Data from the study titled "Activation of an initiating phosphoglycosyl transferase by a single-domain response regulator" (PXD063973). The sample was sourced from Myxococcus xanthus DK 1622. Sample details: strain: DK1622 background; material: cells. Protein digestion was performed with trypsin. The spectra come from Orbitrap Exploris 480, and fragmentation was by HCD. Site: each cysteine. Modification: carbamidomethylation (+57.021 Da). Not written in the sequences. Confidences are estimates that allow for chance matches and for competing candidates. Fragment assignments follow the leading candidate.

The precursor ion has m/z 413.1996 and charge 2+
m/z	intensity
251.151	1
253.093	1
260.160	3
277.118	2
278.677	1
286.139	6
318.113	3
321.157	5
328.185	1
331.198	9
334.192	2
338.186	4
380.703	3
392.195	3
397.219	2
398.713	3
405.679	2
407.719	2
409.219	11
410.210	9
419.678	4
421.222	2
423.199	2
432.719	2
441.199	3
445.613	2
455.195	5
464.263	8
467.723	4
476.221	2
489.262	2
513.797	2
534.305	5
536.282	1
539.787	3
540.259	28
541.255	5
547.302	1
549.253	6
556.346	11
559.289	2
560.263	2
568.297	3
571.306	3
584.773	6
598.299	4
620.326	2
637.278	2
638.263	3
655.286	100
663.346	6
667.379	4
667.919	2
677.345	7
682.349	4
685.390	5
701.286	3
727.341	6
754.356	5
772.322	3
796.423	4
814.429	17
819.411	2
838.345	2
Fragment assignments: b3 (286.139); int. DMA (318.113); y2-NH3 (321.157); y2 (338.186); y3-NH3 (392.195); y3 (409.219); y4 (540.259); y5-H2O (637.278); y5-NH3 (638.263); y5 (655.286); y6 (754.356)
Assignment: AVDMAYR
Match probability: 99%
Mods: none
Theoretical neutral mass: 824.3851 Da
Cleavages seen: 5 of 6
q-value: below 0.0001
Taxon: Myxococcus xanthus
Precursor neutral mass: 824.385 Da
Order not shown by the fragments: Y6-R7